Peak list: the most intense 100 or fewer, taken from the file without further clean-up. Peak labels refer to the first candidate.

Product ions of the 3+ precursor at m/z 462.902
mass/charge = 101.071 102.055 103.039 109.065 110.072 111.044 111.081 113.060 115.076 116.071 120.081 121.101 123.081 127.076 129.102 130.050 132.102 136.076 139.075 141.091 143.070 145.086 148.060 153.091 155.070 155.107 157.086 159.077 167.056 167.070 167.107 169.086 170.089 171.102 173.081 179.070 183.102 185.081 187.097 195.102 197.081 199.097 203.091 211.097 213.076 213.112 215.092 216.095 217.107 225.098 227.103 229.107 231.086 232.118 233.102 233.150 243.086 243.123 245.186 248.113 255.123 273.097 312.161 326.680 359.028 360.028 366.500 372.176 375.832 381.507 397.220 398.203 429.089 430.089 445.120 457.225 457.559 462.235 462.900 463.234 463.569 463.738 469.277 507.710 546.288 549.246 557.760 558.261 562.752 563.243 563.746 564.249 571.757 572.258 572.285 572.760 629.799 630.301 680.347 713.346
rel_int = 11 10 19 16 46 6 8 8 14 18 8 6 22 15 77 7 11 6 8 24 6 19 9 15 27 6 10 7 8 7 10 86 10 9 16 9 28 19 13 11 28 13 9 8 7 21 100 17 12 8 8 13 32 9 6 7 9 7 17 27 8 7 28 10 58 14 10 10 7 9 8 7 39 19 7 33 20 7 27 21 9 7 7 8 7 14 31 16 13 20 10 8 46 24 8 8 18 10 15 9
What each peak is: imm(Q) (101.071), imm(E) (102.055), imm(H) (110.072), y1 (132.102), b2-NH3 (227.103), y2 (245.186), prec-NH3 3+ (457.225), prec-NH3 3+ iso1 (457.559), prec 3+ (462.900), prec 3+ iso1 (463.234), prec 3+ iso2 (463.569), y4 (469.277), b5 (546.288), b10-H2O 2+ (562.752), b10-NH3 2+ (563.243), b10-NH3 2+ iso1 (563.746), b10-NH3 2+ iso2 (564.249), b10 2+ (571.757), b10 2+ iso1 (572.258), y10 2+ (572.285), b10 2+ iso2 (572.760), y11 2+ (629.799), y11 2+ iso1 (630.301), y6 (713.346)
Likeliest peptide: KDSSKQDESHLL (99%)
Mods: none
Molecular formula: C57H95N17O23
Bond coverage: 7 of 11
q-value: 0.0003
Protein: Proenkephalin-A (Penk, P22005)
Position in protein: 85-96
Measured neutral mass: 1385.684 Da
Stretches of unproven order: S3-K5, D7-E8, S9-H10

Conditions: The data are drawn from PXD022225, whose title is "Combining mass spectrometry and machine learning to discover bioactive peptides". Source species: Mus musculus. Conditions of this sample: material: brain; strain: C57BL/KS; genotype: Lepr db/+; health: lean control; time: age 15 weeks. Enzyme field: none; sample not digested. Fragmentation: HCD.